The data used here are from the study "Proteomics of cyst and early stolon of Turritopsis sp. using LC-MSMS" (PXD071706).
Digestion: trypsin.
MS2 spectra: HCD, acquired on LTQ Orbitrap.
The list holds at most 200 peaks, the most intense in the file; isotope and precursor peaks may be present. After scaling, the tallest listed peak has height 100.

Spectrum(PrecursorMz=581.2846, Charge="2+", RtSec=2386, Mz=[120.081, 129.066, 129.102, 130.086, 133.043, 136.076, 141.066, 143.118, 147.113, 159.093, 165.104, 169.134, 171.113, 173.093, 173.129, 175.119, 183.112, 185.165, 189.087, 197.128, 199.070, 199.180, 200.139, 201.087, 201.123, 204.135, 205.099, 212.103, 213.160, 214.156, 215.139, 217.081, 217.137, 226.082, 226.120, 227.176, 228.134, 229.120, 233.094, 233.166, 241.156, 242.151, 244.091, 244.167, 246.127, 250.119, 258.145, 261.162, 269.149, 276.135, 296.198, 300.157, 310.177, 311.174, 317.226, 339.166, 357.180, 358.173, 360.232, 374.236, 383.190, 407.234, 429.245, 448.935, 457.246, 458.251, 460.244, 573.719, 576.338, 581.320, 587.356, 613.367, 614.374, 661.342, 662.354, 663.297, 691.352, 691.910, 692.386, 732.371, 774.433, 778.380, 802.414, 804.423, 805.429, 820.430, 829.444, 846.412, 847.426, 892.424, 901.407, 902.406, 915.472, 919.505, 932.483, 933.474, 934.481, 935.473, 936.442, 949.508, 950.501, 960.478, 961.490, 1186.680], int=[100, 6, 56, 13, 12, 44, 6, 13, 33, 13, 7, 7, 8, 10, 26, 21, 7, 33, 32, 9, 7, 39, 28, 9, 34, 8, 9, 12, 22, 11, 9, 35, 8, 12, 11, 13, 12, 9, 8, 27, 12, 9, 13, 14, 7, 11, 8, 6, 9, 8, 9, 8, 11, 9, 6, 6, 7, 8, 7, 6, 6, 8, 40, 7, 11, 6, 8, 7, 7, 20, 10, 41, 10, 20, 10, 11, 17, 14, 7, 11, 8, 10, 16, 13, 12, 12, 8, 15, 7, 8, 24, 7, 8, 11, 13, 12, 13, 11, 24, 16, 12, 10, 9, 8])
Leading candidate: SEVNAGFFYK [99%]
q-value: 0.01
Measured neutral mass: 1160.555 Da
Order taken from the database: S1-E2, G6-F7
Ion assignments:
120.081,imm F
129.102,y1-H2O
130.086,y1-NH3
136.076,imm Y
147.113,y1
189.087,a2
199.070,b2-H2O
217.081,b2
276.135,int. AGF
310.177,y2
358.173,y6-NH3++
457.246,y3
458.251,y3 isotope
661.342,y5
732.371,y6
846.412,y7